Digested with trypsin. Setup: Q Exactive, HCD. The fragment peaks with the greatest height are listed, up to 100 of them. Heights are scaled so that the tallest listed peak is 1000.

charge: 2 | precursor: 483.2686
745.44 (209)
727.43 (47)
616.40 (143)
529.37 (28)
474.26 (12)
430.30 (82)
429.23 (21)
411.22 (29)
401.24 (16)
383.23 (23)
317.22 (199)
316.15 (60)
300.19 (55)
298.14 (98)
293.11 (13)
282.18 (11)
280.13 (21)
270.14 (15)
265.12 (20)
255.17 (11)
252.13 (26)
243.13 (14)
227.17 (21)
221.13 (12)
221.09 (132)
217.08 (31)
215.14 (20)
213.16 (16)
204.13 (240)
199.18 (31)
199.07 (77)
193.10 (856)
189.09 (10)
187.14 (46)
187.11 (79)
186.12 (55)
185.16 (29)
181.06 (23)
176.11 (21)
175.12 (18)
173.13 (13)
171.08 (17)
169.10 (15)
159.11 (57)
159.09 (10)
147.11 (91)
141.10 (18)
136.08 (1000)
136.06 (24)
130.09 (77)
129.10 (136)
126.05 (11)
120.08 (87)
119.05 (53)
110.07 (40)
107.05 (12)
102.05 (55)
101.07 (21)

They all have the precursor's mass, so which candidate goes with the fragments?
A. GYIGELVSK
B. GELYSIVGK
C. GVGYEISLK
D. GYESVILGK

Choice D, GYESVILGK. Counting the matched b and y ions gives 3 for A, 2 for B, 1 for C and 8 for D.

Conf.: secure
Peak assignments:
  102.05 imm. E
  129.10 y1-H2O
  130.09 y1-NH3
  136.08 imm. Y
  147.11 y1
  185.16 VI-CO internal
  186.12 y2-H2O
  187.11 y2-NH3
  189.09 ES-CO internal
  193.10 a2
  199.07 ES-H2O internal
  199.18 IL-CO internal
  204.13 y2
  213.16 VI internal
  217.08 ES internal
  221.09 b2
  227.17 IL internal
  265.12 YE-CO internal
  293.11 YE internal
  298.14 ESV-H2O internal
  300.19 y3-NH3
  316.15 ESV internal
  317.22 y3
  429.23 ESVI internal
  430.30 y4
  474.26 precursor-H2O++
  529.37 y5
  616.40 y6
  727.43 y7-H2O
  745.44 y7